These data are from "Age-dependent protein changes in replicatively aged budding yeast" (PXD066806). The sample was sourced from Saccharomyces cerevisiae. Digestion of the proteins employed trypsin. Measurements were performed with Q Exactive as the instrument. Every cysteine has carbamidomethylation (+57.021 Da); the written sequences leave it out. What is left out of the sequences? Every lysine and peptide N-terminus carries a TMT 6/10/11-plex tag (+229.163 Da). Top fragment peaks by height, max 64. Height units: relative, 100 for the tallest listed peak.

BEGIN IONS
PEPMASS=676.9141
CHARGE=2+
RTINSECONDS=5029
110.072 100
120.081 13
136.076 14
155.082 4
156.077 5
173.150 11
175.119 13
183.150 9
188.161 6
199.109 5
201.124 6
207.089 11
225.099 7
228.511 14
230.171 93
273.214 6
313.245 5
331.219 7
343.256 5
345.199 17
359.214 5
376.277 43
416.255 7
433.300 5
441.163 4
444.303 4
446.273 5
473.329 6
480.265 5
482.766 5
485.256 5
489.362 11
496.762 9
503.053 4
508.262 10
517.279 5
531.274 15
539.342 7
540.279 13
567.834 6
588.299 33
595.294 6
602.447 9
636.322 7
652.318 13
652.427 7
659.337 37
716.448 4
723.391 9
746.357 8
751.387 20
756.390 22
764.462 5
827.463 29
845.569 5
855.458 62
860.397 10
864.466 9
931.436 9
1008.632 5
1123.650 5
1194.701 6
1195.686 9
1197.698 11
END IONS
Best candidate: DYSGVIIK [99%]
Modified residues: only the fixed ones; Molecular formula: C57[13C]8H107N11[15N]2O17; Calculated monoisotopic mass: 1351.8117 Da; Precursor error: +1.4 ppm; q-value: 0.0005; Precursor neutral mass: 1351.814 Da; Order taken from the database: none
Peak annotations: {"tag ion": 230.171, "y1": 376.277, "b5": 751.387, "b1": 345.199, "imm. Y": 136.076, "b4": 652.318, "y2": 489.362, "b2": 508.262, "a5": 723.391, "b6": 864.466, "y3": 602.447, "b3": 595.294, "a2": 480.265, "y6": 845.569, "y7": 1008.632}